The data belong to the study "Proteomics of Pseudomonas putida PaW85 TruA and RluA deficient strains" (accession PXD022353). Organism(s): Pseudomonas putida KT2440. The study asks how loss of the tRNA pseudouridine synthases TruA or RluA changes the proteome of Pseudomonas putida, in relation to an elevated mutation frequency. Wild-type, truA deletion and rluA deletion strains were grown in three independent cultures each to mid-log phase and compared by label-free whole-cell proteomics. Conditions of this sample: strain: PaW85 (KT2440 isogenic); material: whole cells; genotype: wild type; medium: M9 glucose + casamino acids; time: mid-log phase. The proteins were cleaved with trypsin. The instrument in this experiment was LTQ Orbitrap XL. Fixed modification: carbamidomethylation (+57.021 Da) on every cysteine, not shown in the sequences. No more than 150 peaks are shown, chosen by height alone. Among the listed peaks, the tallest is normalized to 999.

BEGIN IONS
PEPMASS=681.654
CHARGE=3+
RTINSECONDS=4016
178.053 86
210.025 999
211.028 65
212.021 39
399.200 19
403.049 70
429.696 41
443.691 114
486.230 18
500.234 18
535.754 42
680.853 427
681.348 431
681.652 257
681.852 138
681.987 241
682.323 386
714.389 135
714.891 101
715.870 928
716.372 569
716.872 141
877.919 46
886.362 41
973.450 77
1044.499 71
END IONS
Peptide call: TGMSKEDHLAWMEKHDK [0.90]
Theoretical neutral mass: 2041.9350 Da
Matched intensity: 23%
Peak labels: p+++ 2nd isotope at 682.32 | p+++ at 681.65 | p+++ isotope at 681.99 | b8++ at 443.69 | y7 at 973.45 | y8 at 1044.50 | b10++ at 535.75 | b8 at 886.36 | y3 at 399.20 | b9++ at 500.23